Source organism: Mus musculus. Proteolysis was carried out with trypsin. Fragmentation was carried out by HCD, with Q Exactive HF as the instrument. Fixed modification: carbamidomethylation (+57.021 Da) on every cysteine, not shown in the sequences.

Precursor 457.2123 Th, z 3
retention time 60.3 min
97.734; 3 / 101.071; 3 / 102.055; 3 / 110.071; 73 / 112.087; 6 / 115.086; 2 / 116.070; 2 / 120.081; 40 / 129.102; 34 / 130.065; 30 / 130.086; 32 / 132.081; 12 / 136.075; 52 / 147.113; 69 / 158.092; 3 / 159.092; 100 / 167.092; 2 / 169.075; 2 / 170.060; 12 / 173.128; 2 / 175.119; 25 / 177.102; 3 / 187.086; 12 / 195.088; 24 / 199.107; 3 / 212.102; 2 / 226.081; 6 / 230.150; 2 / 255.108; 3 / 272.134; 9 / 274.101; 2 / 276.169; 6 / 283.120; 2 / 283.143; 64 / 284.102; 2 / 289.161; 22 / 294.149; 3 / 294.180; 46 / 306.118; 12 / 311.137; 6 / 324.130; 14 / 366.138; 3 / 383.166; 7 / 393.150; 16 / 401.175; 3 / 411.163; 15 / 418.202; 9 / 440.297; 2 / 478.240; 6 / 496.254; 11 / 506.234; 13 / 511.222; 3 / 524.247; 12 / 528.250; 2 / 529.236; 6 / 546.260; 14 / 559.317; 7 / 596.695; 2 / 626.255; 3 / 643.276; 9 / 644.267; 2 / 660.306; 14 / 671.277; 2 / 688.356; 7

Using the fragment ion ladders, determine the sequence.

Precursor: m/z 457.2123; charge: 3+; neutral mass: 1368.615 Da.

The y ladder begins at 19.018 (water plus a proton) and is read from the C-terminus:
y1 175.119: +156.101 = R
y2 289.161: +114.042 = N
y3 418.202: +129.041 = E
y4 546.260: +128.058 = Q
y5 660.306: +114.046 = N
From the last y ion to the whole peptide (MH+): 709.32 = a stretch of undetermined residues

Reading the b ions from the N-terminus, with a proton (1.007) as the start:
b2 195.088: +194.081 = perhaps G + H (order unknown)
b3 324.130: +129.042 = E
b4 411.163: +87.033 = S
b5 524.247: +113.084 = L/I

From b 524.247, y 660.306 and the neutral mass: 186.08 = W

Reading, N- to C-terminus: {194.081}ESLWNQENR (unresolved stretches are given as masses). Mass does not tell L from I, so L stands for either.

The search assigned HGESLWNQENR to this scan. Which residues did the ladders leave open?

194.081 = HG (calculated 194.080)
Its calculated mass is 1368.617 Da, and the precursor gives 1368.615.

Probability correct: 0.99
Identified fragments:
* 175.119 = y1
* 289.161 = y2
* 418.202 = y3
* 546.260 = y4
* 660.306 = y5
* 195.088 = b2
* 324.130 = b3
* 411.163 = b4
* 524.247 = b5
* 158.092 = y1-17
* 272.134 = y2-17
* 401.175 = y3-17
* 528.250 = y4-18
* 529.236 = y4-17
* 643.276 = y5-17
* 306.118 = b3-18
* 393.150 = b4-18
* 506.234 = b5-18
* 167.092 = a2
* 383.166 = a4
* 496.254 = a5
* 274.101 = GES internal
* 101.071 = imm(Q)
* 102.055 = imm(E)
* 110.071 = imm(H)
* 112.087 = imm(R-17)
* 159.092 = imm(W)